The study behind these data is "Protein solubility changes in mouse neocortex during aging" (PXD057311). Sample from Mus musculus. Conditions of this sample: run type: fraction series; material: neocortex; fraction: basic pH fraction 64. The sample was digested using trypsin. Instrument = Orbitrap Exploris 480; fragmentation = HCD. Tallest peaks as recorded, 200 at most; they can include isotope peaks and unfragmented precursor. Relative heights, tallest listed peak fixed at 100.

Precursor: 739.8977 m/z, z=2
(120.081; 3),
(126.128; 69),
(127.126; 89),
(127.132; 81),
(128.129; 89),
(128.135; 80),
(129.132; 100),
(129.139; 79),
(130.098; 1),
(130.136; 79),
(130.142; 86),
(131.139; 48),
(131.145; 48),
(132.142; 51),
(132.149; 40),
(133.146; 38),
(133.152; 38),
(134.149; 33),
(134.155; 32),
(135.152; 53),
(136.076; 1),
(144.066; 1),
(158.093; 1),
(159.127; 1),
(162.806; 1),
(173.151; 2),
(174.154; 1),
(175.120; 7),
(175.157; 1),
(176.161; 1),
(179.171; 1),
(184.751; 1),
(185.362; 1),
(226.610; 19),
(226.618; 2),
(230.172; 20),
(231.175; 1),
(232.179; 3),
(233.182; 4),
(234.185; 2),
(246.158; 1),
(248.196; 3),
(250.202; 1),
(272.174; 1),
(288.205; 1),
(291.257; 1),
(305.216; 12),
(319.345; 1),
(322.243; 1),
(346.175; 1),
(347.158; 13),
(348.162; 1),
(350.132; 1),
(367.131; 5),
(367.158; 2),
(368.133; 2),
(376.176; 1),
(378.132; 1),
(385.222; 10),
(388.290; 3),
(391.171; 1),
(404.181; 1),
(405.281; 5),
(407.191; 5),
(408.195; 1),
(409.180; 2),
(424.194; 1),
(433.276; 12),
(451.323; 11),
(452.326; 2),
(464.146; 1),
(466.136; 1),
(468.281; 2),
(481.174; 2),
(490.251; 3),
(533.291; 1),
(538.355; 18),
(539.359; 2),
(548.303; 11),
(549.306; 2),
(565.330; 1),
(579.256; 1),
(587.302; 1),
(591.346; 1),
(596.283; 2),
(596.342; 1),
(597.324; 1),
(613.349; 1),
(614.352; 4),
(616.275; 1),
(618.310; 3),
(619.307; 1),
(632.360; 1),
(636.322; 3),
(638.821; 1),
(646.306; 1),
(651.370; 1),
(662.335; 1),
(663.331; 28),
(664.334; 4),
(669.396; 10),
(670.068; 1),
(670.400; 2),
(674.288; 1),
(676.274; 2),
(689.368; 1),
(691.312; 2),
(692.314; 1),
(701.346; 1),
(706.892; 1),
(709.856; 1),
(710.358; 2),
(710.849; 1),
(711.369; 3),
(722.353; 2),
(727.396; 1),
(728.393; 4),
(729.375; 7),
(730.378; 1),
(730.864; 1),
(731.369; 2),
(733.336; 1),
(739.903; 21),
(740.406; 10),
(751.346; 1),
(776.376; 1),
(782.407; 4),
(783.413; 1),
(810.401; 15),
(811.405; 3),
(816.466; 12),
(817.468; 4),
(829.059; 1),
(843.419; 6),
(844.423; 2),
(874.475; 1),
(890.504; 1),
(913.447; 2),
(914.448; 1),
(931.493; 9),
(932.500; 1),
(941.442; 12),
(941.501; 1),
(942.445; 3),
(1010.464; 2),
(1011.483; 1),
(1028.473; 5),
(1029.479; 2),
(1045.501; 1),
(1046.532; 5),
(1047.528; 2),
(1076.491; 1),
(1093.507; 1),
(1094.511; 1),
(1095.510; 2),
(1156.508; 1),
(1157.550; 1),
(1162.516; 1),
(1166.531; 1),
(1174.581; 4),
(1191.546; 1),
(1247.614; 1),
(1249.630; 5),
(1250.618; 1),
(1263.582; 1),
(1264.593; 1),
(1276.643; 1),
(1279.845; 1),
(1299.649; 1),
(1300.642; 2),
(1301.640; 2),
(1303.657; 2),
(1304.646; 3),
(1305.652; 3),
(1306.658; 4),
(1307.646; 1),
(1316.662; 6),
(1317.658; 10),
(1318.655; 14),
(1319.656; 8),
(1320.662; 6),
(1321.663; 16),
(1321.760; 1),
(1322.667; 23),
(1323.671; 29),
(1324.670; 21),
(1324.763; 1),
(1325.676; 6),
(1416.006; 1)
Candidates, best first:
- (+304.21)-QDDFMSK(+304.21) - confident
Modified residues: a TMTpro tag on the N-terminus and a TMTpro tag on K7; Formula: C52[13C]14H105N11[15N]4O20S; Calculated mass: 1477.7732 Da; Bond coverage: 6 of 6; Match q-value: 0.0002; Protein match: Testis-expressed protein 2 (Tex2, Q6ZPJ0); Position in protein: 640-646; Neutral mass: 1477.781 Da
Matched peaks: 120.081 [immonium F], 126.128 [tag reporter], 127.126 [tag reporter], 127.132 [tag reporter], 128.129 [tag reporter], 128.135 [tag reporter], 129.132 [tag reporter], 129.139 [tag reporter], 130.136 [tag reporter], 130.142 [tag reporter], 131.139 [tag reporter], 131.145 [tag reporter], 132.142 [tag reporter], 132.149 [tag reporter], 133.146 [tag reporter], 133.152 [tag reporter], 134.149 [tag reporter], 134.155 [tag reporter], 135.152 [tag reporter], 305.216 [tag ion], 378.132 [internal DDF], 405.281 [a1], 433.276 [b1], 451.323 [y1], 452.326 [y1 M+1], 481.174 [internal DFMS], 538.355 [y2], 539.359 [y2 M+1], 548.303 [b2], 549.306 [b2 M+1], 646.306 [b3-NH3], 663.331 [b3], 664.334 [b3 M+1], 669.396 [y3], 670.400 [y3 M+1], 739.903 [precursor^2], 740.406 [precursor^2 M+1], 782.407 [a4], 783.413 [a4 M+1], 810.401 [b4], 811.405 [b4 M+1], 816.466 [y4], 817.468 [y4 M+1], 913.447 [a5], 914.448 [a5 M+1], 931.493 [y5], 932.500 [y5 M+1], 941.442 [b5], 942.445 [b5 M+1], 1010.464 [b6-H2O], 1028.473 [b6], 1029.479 [b6 M+1]